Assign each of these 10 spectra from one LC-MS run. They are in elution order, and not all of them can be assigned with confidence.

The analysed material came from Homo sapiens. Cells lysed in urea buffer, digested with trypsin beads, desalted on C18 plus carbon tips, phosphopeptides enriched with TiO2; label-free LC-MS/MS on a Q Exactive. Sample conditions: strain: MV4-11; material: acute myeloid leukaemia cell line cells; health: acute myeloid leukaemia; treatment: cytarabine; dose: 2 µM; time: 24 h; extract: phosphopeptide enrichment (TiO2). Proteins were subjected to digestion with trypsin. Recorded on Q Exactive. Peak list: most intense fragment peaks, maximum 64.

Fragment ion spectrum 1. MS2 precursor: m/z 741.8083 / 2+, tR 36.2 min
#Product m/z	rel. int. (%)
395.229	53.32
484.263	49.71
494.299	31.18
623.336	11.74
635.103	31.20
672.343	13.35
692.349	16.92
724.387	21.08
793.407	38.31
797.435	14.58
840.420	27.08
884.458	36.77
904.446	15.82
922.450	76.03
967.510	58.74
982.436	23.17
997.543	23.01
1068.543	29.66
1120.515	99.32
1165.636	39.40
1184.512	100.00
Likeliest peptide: TVDM[Oxidation]ES[Phospho]TEVFTK (prob. 0.95)
Peaks accounted for: 395.229 y3+, 494.299 y4+, 623.336 y5+, 724.387 y6+, 793.407 y7-H3PO4+, 922.450 y8-H3PO4+, 1184.512 y10-H3PO4+

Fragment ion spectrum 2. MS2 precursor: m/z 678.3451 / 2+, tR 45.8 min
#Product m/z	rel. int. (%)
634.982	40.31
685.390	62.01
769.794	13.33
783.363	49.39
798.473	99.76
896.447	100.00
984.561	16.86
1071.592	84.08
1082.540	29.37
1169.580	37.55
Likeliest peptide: SVSSVLSSLT[Phospho]PAK (prob. 0.60); or SVSSVLSS[Phospho]LTPAK (prob. 0.20); or SVSSVLS[Phospho]SLTPAK (prob. 0.10)
Peaks accounted for for the leading candidate: 783.363 y7+, 896.447 y8+, 1082.540 y10+, 1169.580 y11+, 685.390 y7-H3PO4+, 798.473 y8-H3PO4+, 984.561 y10-H3PO4+, 1071.592 y11-H3PO4+

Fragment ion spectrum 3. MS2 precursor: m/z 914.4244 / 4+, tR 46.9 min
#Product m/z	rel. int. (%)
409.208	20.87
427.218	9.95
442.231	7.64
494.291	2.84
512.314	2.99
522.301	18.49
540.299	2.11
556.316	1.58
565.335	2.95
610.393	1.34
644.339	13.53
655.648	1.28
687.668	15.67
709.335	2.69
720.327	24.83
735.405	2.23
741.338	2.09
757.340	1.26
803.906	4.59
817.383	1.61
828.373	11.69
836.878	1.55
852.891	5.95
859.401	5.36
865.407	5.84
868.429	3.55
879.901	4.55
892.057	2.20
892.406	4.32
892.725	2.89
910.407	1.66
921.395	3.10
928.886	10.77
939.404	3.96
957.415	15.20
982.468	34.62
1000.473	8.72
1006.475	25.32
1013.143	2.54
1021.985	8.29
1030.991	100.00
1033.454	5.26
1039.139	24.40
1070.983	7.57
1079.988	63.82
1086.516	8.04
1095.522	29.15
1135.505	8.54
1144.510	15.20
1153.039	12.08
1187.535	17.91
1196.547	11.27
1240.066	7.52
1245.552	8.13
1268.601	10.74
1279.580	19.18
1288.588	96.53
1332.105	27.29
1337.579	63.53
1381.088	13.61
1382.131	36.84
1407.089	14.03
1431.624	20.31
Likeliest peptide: DLPTIPGVTSPSSDEPPMEASQSHLRNS[Phospho]PEDKR (prob. 0.65); or DLPTIPGVTSPSSDEPPMEASQS[Phospho]HLRNSPEDKR (prob. 0.15); or DLPTIPGVTSPSSDEPPMEAS[Phospho]QSHLRNSPEDKR (prob. 0.10)
Peaks accounted for for the leading candidate: 644.339 y5+, 817.383 y13++, 852.891 y14++, 1079.988 y18++, 720.327 y18+++, 1144.510 y19++, 1245.552 y21++, 1337.579 y23++, 892.057 y23+++, 1381.088 y24++, 1431.624 y25++, 1039.139 y28+++, 427.218 b4+, 540.299 b5+, 803.906 y14-H3PO4++, 868.429 y15-H3PO4++, 982.468 y17-H3PO4++, 1030.991 y18-H3PO4++, 1070.983 y18-H2O++, 1095.522 y19-H3PO4++, 1135.505 y19-H2O++, 1153.039 y20-H3PO4++, 1196.547 y21-H3PO4++, 1240.066 y22-H3PO4++, 1288.588 y23-H3PO4++, 1332.105 y24-H3PO4++, 409.208 b4-H2O+, 522.301 b5-H2O+, 442.231 int. PGVTS, 565.335 int. PTIPGV

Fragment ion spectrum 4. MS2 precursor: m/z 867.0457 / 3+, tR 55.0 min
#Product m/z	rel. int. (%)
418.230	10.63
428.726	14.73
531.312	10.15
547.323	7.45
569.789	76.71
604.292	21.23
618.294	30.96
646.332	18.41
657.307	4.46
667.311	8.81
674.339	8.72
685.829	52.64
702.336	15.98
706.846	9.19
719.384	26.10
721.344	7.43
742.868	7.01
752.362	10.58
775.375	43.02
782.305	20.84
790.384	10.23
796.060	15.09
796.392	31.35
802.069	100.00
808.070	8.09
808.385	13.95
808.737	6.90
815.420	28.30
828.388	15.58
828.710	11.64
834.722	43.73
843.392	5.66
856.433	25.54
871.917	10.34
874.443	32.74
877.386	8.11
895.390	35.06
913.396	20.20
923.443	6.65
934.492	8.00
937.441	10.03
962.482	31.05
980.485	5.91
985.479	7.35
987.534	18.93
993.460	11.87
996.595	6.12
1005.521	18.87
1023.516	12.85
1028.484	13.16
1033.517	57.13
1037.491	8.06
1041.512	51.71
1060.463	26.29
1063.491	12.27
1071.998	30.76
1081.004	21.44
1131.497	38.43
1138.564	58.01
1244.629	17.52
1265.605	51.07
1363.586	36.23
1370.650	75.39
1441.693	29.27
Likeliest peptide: RQS[Phospho]FGGSLFAYS[Phospho]PGGAHGMLSSPK (prob. 0.90); or RQSFGGS[Phospho]LFAYS[Phospho]PGGAHGMLSSPK (prob. 0.10)
Peaks accounted for for the leading candidate: 418.230 y4+, 531.312 y5+, 719.384 y7+, 856.433 y8+, 428.726 y8++, 1041.512 y11+, 1138.564 y12+, 569.789 y12++, 913.396 b8+, 1060.463 b9+, 1131.497 b10+, 1023.516 y11-H2O+, 604.292 y13-H3PO4++, 1370.650 y14-H3PO4+, 685.829 y14-H3PO4++, 1441.693 y15-H3PO4+, 721.344 y15-H3PO4++, 923.443 y19-H3PO4++, 702.336 b7-H3PO4+, 782.305 b7-H2O+, 815.420 b8-H3PO4+, 895.390 b8-H2O+, 962.482 b9-H3PO4+, 1033.517 b10-H3PO4+, 1363.586 b12-H3PO4+

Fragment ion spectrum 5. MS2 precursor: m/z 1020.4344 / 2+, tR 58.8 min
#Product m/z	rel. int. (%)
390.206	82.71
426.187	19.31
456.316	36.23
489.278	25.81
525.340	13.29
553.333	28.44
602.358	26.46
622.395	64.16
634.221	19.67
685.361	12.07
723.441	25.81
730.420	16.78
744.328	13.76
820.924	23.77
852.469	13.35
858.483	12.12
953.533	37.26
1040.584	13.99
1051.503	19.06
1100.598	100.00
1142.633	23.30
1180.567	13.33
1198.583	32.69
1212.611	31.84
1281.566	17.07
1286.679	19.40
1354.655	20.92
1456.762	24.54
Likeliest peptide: ANS[Phospho]TSDSVFTETPS[Phospho]PVLK (prob. 0.35); or ANSTS[Phospho]DSVFTETPS[Phospho]PVLK (prob. 0.25); or ANST[Phospho]SDSVFTETPS[Phospho]PVLK (prob. 0.20); or ANSTSDS[Phospho]VFTETPS[Phospho]PVLK (prob. 0.10)
Peaks accounted for for the leading candidate: 456.316 y4+, 1051.503 y9+, 1198.583 y10+, 525.340 y5-H3PO4+, 622.395 y6-H3PO4+, 723.441 y7-H3PO4+, 852.469 y8-H3PO4+, 953.533 y9-H3PO4+, 1100.598 y10-H3PO4+, 1180.567 y10-H2O+, 1286.679 y12-H3PO4+, 744.328 b8-H3PO4+

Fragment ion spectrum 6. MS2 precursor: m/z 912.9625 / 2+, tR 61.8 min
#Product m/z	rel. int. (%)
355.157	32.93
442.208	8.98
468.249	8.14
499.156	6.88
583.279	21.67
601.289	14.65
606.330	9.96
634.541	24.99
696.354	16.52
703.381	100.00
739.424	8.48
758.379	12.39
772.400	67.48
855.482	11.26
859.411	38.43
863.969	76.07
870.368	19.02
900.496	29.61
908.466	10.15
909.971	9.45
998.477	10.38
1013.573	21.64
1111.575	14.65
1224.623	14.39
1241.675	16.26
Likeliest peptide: EGSVLDILKS[Phospho]PGFASPK (prob. 0.90)
Peaks accounted for: 606.330 y6+, 703.381 y7+, 870.368 y8+, 998.477 y9+, 1111.575 y10+, 1224.623 y11+, 601.289 b6+, 772.400 y8-H3PO4+, 900.496 y9-H3PO4+, 1013.573 y10-H3PO4+, 1241.675 y12-H3PO4+, 355.157 b4-H2O+, 468.249 b5-H2O+, 583.279 b6-H2O+, 696.354 b7-H2O+, 863.969 parent-H3PO4++

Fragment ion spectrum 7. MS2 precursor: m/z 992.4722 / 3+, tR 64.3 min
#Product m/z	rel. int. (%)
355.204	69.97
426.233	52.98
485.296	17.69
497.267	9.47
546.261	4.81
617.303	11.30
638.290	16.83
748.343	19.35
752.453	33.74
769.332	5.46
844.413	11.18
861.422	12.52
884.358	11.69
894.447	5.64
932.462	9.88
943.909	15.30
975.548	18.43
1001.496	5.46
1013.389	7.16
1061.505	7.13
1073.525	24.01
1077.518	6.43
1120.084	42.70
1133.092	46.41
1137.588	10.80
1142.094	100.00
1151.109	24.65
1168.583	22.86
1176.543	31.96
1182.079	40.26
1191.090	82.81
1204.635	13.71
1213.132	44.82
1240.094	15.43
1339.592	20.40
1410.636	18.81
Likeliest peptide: [Acetyl]-AAAVAAPLAAGGEEAAATTS[Phospho]VPGS[Phospho]PGLPGRR (prob. 0.40); or [Acetyl]-AAAVAAPLAAGGEEAAATT[Phospho]SVPGS[Phospho]PGLPGRR (prob. 0.10); or [Acetyl]-AAAVAAPLAAGGEEAAAT[Phospho]TSVPGS[Phospho]PGLPGRR (prob. 0.10)
Peaks accounted for for the leading candidate: 485.296 y4+, 752.453 y7+, 1073.525 y10+, 1339.592 y12+, 1240.094 y25++, 355.204 b4+, 426.233 b5+, 497.267 b6+, 975.548 y10-H3PO4+, 1191.090 y25-H3PO4++

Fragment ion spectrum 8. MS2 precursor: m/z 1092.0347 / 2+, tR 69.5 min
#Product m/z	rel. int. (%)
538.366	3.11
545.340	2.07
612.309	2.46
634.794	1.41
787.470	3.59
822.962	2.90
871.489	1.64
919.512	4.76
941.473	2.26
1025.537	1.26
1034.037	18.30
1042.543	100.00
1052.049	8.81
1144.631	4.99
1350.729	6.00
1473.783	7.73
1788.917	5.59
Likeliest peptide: RAS[Phospho]LSDLTDLEDIEGLTVR (prob. 0.75); or RASLS[Phospho]DLTDLEDIEGLTVR (prob. 0.15)
Peaks accounted for for the leading candidate: 545.340 y5+, 787.470 y7+, 1144.631 y10+, 1473.783 y13+, 1788.917 y16+, 612.309 b6-H3PO4+, 941.473 b9-H3PO4+

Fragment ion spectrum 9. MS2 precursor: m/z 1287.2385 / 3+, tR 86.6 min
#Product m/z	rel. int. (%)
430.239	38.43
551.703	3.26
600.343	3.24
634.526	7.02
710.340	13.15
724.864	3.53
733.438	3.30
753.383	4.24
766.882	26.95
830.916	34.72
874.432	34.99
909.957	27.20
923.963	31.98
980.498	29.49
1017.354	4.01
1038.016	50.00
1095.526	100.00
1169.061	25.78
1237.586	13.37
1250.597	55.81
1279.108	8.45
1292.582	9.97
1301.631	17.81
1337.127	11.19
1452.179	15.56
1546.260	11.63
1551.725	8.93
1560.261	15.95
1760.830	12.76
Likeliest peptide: NRPEERPTFEYIQSVLDDFYTATESQY[Phospho]QQQP (prob. 0.75); or NRPEERPTFEYIQSVLDDFY[Phospho]TATESQYQQQP (prob. 0.05)
Peaks accounted for for the leading candidate: 980.498 b8+, 710.340 b11++, 766.882 b12++, 830.916 b13++, 874.432 b14++, 923.963 b15++, 1038.016 b17++, 1095.526 b18++, 1169.061 b19++, 1250.597 b20++

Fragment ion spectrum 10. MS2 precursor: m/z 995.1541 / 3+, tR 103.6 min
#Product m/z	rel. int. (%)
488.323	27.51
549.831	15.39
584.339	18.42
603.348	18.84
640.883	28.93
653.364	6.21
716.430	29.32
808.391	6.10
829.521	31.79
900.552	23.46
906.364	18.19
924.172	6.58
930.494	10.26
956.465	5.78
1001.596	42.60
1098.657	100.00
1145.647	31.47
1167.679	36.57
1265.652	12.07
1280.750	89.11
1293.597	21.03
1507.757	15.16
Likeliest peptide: VEEAS[Phospho]PGRPSSVDTLLS[Phospho]PTALIDSILR (prob. 0.90)
Peaks accounted for: 488.323 y4+, 603.348 y5+, 716.430 y6+, 829.521 y7+, 900.552 y8+, 1001.596 y9+, 1098.657 y10+, 549.831 y10++, 1265.652 y11+, 906.364 b8+, 1167.679 y11-H3PO4+, 584.339 y11-H3PO4++, 1280.750 y12-H3PO4+, 640.883 y12-H3PO4++, 1145.647 y22-H3PO4++, 808.391 b8-H3PO4+, 1293.597 b13-H3PO4+, 1507.757 b15-H3PO4+